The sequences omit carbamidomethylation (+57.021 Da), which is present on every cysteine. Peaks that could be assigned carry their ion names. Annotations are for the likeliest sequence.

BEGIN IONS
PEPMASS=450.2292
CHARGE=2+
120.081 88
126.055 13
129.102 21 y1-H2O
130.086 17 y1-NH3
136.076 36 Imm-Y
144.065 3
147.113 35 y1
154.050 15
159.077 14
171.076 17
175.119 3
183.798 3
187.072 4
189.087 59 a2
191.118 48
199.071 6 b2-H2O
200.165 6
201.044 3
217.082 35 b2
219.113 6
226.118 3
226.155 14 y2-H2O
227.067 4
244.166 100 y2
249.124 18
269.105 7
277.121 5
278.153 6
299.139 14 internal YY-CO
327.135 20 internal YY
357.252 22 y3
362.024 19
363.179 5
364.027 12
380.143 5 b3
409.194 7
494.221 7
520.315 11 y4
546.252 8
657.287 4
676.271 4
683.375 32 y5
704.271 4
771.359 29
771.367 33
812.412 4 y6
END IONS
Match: SEYYLPK (confidence 99%)
Chemical formula: C43H62N8O13; Precursor mass error: +0.2 ppm; Backbone bonds with an ion: 6 of 6; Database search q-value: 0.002; Order not shown by the fragments: none

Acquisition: The study's record names Spodoptera frugiperda and Trichoplusia ni. Conditions of this sample: strain: High Five; material: cells; extract: tryptic peptides, high pH reversed-phase prefractionated; method: MaxQuant Andromeda peak list, HCD FTMS. Enzymatic digestion was performed using trypsin. Where isotope peaks gave a fragment's charge, it was converted to its singly charged m/z.